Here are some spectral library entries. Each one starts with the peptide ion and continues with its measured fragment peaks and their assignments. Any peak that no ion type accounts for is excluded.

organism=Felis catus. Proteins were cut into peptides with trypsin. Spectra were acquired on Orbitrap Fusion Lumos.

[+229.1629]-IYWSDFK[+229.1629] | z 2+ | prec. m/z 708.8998
120.0807 9 imm(F)
230.1700 100 tag ion
315.2592 22 a1+
343.2545 32 b1+
376.2758 47 y1+
506.3177 12 b2+
523.3448 58 y2+
692.3987 11 b3+
725.4026 16 y4+
894.4562 20 b5+
911.4836 13 y5+
1074.5476 18 y6+
Certainty: 99%

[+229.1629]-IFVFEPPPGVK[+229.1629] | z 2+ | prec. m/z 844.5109
120.0808 13 imm(F)
227.1022 12 internal EP
230.1697 93 tag ion
315.2586 27 a1+
343.2536 33 b1+
376.2754 78 y1+
475.3427 13 y2+
490.3223 44 b2+
589.3905 42 b3+
629.4171 28 y4+
726.4709 60 y5+
736.4595 31 b4+
823.5223 100 y6+
835.5049 16 precursor-H2O++
837.5070 13 a5+
865.5010 59 b5+
934.5568 12 y7-H2O+
962.5557 11 b6+
1312.7385 24 b10+
Certainty: 99%